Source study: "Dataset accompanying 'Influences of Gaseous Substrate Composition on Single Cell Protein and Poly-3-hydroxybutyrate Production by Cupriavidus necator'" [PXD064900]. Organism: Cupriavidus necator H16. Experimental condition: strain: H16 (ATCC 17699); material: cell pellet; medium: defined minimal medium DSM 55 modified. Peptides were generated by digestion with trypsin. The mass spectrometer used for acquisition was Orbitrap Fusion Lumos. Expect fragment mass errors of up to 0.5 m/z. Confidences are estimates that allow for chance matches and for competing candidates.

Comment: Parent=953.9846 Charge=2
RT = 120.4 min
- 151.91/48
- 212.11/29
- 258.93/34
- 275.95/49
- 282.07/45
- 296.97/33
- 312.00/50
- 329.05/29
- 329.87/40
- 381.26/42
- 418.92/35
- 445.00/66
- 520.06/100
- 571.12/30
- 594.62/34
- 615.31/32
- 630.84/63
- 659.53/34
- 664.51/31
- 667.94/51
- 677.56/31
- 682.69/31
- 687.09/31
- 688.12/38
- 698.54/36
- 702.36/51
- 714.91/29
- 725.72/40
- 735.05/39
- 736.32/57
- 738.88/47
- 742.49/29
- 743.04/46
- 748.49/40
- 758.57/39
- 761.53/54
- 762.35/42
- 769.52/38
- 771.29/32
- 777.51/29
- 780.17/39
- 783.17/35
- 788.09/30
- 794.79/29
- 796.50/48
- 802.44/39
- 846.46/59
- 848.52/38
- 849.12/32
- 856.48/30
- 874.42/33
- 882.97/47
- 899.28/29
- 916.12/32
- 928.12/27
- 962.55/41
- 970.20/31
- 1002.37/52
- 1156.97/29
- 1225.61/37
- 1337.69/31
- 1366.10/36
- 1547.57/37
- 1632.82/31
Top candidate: M[Oxidation]QSVGYTYISPLGIYAK
Match probability: 90%
Competing matches: none
Modified residues: oxidation on M1 | Molecular formula: C88H135N19O26S | Theoretical neutral mass: 1905.9546 Da | Precursor error: +0.0 ppm | Matched intensity: 11% | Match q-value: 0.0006 | Precursor neutral mass: 1905.955 Da
Annotation:
275.95 → b2
381.26 → y3
664.51 → y6
761.53 → y7
783.17 → b7
848.52 → y8
1225.61 → y11